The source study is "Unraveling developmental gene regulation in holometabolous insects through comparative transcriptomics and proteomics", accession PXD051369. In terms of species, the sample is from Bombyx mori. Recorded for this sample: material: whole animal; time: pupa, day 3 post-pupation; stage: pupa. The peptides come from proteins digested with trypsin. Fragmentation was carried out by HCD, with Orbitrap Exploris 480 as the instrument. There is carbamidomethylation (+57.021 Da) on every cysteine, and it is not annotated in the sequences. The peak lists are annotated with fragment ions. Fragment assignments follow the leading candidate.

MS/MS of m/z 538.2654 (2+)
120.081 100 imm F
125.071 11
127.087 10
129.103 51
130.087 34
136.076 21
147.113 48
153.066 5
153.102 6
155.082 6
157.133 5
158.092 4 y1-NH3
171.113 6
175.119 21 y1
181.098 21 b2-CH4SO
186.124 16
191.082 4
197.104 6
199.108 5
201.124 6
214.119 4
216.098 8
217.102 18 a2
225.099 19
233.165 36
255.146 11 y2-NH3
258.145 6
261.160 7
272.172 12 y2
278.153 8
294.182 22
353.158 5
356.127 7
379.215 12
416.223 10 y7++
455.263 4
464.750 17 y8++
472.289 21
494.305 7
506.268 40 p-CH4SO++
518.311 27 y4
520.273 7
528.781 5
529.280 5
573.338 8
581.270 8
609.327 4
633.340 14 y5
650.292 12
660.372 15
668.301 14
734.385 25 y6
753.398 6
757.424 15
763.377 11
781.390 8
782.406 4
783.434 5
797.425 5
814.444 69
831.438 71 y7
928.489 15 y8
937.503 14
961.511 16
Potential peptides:
#1 M(+15.99)PPTDFVPR, probability 0.99
Elemental formula: C48H74N12O14S
Precursor mass error: -0.5 ppm
Bonds covered: 7 of 8
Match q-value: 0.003
Source protein: Alanine--glyoxylate aminotransferase 2, mitochondrial (A0A8R1WNA8)
Protein positions: 21-29
Species: Bombyx mori